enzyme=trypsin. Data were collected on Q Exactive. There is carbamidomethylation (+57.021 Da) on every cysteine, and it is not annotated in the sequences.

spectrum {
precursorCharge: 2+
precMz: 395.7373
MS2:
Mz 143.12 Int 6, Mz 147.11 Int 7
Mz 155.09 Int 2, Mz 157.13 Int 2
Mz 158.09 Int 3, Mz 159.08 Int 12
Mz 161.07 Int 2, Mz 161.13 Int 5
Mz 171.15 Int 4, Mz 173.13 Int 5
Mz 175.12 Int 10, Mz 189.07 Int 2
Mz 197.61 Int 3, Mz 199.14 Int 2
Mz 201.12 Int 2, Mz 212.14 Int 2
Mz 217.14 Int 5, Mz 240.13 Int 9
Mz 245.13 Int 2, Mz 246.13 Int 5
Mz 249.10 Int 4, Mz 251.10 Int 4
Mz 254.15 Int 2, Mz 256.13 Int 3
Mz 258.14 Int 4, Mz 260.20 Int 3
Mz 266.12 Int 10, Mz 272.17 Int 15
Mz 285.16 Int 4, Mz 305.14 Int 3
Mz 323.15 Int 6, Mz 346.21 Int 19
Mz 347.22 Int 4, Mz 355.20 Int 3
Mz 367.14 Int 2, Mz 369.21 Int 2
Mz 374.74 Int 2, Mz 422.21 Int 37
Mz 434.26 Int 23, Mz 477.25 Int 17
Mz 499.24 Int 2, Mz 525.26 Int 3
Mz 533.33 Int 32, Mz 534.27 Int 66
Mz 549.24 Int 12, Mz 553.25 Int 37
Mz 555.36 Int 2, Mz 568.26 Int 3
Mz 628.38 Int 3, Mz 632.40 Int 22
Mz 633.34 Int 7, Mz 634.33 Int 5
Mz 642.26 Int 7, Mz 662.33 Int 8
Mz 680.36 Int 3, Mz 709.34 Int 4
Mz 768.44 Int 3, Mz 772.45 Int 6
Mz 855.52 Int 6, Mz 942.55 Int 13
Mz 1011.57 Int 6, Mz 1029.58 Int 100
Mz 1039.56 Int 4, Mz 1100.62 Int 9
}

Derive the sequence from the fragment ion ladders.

With a charge of 2+, the precursor at m/z 395.7373 amounts to 789.460 Da as a neutral molecule.

The y series goes from the C-terminus, and its starting value is water plus a proton (19.018):
y1 147.11: +128.09 = K
y2 260.20: +113.09 = L/I
y4 434.26: +174.06 = possibly S + S
y5 533.33: +99.07 = V
y6 632.40: +99.07 = V
The gap from the last y ion to the whole peptide (MH+) is 158.07, which corresponds to a gap that could be A + S, or G + T

The b ions, taken from the N-terminus, build up from a proton (1.007):
b2 159.08: +158.07 = a gap that could be A + S, or G + T
b3 258.14: +99.06 = V

These singly charged ions give only part of the sequence: {158.07}VV{174.06}LK. L stands for leucine or isoleucine, which have the same mass.

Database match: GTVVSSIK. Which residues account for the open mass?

The gap of 158.07 is GT, calculated 158.069.
The gap of 174.06 is SS, calculated 174.064.
Total: 789.460 Da calculated, 789.460 Da from the precursor.

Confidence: 0.99
Peak assignments: 147.11 [y1]; 159.08 [b2]; 240.13 [b3-H2O]; 258.14 [b3]; 260.20 [y2]; 434.26 [y4]; 533.33 [y5]; 632.40 [y6]